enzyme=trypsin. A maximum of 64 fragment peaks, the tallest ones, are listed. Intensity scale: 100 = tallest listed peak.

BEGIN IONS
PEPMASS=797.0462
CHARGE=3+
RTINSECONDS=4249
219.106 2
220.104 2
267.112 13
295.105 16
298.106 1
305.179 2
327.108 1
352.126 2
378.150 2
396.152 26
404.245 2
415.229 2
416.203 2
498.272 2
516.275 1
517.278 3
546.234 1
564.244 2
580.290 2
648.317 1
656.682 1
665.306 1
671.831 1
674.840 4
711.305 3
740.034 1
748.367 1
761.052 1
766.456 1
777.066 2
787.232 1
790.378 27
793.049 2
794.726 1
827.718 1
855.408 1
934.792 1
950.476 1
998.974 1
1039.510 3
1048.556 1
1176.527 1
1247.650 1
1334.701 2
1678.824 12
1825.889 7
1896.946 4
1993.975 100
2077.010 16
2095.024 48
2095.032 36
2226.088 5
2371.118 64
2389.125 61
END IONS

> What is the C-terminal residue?
Lysine, K.

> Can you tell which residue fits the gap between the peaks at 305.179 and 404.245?
Peak-to-peak difference 99.066; matches valine (V), residue mass 99.068.

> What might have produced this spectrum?
YMTPAFVTMTSPC[+57.0215]HFTLVTGK [99%]

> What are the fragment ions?
mz,ion
305.179,y3 +TGK
404.245,y4 +V
580.290,y10 2+
790.378,y14 2+
1678.824,y15 +V
1825.889,y16 +F
1896.946,y17 +A
1993.975,y18 +P
2095.032,y19 +T
2226.088,y20 +M
295.105,b2 +YM
396.152,b3 +T
564.244,b5 +PA
711.305,b6 +F
2077.010,y19-H2O
1039.510,y19-NH3 2+
378.150,b3-H2O
546.234,b5-H2O
267.112,a2
2389.125,p
415.229,internal PAFV
516.275,internal PAFVT